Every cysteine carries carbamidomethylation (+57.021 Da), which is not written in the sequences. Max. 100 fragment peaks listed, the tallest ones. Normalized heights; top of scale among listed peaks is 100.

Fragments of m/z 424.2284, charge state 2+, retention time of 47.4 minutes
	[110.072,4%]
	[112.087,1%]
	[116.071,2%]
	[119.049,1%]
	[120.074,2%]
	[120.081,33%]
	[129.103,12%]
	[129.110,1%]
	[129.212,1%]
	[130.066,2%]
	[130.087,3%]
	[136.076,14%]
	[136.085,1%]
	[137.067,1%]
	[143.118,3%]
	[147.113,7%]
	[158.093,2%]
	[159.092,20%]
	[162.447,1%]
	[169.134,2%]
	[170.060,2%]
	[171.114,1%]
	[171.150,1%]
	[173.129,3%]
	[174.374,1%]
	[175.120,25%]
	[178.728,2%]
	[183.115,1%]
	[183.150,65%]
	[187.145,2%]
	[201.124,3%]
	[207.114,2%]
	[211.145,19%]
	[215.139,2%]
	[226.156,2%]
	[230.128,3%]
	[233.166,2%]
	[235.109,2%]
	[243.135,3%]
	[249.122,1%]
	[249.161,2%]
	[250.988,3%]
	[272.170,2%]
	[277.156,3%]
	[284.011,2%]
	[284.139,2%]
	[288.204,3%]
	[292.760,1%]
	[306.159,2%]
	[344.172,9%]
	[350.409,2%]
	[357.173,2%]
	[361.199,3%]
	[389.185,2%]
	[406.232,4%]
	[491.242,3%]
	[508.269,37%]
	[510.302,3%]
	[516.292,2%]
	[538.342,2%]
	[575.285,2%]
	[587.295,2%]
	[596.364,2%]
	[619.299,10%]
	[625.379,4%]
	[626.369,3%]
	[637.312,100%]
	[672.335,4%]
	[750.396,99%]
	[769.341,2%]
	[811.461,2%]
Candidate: PLEFWR, 99%
Chemical formula: C42H58N10O9
Calculated mass: 846.4388 Da
Intensity explained: 75%
Cleavages seen: 5 of 5
Precursor neutral mass: 846.442 Da
Annotation:
| m/z | ion |
|---|---|
| 637.31 | y(4) |
| 750.40 | y(5) |
| 183.15 | a(2) |
| 508.27 | y(3) |
| 120.08 | immonium F |
| 175.12 | y(1) |
| 159.09 | immonium W |
| 211.15 | b(2) |
| 619.30 | y(4)-H2O |
| 344.17 | y(2)-NH3 |
| 491.24 | y(3)-NH3 |
| 243.14 | internal-LE |
| 361.20 | y(2) |
| 158.09 | y(1)-NH3 |
| 215.14 | internal-LE-CO |
| 112.09 | immonium R-NH3 |

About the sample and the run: Species sampled: Homo sapiens. For digestion, trypsin was used. Dissociation method: HCD.